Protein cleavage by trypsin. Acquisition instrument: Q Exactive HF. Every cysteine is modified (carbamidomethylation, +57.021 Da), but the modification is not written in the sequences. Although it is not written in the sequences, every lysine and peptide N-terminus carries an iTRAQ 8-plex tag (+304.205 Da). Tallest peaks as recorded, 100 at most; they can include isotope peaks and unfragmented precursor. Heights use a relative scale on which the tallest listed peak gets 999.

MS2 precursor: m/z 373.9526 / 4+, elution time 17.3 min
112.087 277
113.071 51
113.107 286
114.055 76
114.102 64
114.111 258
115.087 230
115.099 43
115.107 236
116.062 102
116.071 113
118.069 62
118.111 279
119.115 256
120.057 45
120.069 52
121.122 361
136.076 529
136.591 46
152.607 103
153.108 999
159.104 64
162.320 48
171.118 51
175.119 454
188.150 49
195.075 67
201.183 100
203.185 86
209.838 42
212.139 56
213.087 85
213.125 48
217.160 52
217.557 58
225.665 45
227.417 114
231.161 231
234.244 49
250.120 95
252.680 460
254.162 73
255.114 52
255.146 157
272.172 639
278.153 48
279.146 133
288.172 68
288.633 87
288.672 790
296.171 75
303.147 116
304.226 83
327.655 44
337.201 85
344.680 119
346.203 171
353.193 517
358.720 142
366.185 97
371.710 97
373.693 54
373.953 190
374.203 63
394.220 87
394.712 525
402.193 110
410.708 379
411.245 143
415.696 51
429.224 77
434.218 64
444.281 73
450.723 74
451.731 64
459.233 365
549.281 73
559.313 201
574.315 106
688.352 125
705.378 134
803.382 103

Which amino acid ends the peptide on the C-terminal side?
The residue is arginine (R).

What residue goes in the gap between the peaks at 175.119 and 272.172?
With a residue mass of 97.053, proline (P) matches the gap of 97.053.

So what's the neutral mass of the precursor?
Taking the proton mass 1.00728 off the m/z and then multiplying by 4 gives 1491.781 Da.

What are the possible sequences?
#1 RDPN[+0.9840]NYRPR 99%

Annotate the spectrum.
288.67 -> b2 2+, 272.17 -> y2, 136.08 -> imm(Y), 394.71 -> b4 2+, 353.19 -> y5 2+, 175.12 -> y1, 410.71 -> y6 2+, 459.23 -> y7 2+, 121.12 -> reporter, 113.11 -> reporter, 118.11 -> reporter, 112.09 -> imm(R-NH3), 114.11 -> reporter, 119.12 -> reporter, 115.11 -> reporter, 231.16 -> b1 2+, 559.31 -> b2-NH3, 373.95 -> precursor 4+, 255.15 -> y2-NH3, 411.25 -> y3-NH3, 705.38 -> y5, 688.35 -> y5-NH3, 344.68 -> y5-NH3 2+, 402.19 -> y6-NH3 2+, 574.32 -> y4-NH3, 803.38 -> y6-NH3, 213.09 -> int. DP, 337.20 -> b3 2+, 296.17 -> y4 2+, 450.72 -> y7-NH3 2+, 254.16 -> y2-H2O, 434.22 -> int. NYR, 114.10 -> reporter, 374.20 -> precursor 4+ 13C, 136.59 -> y2 2+

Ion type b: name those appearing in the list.
b1, b2, b3 and b4.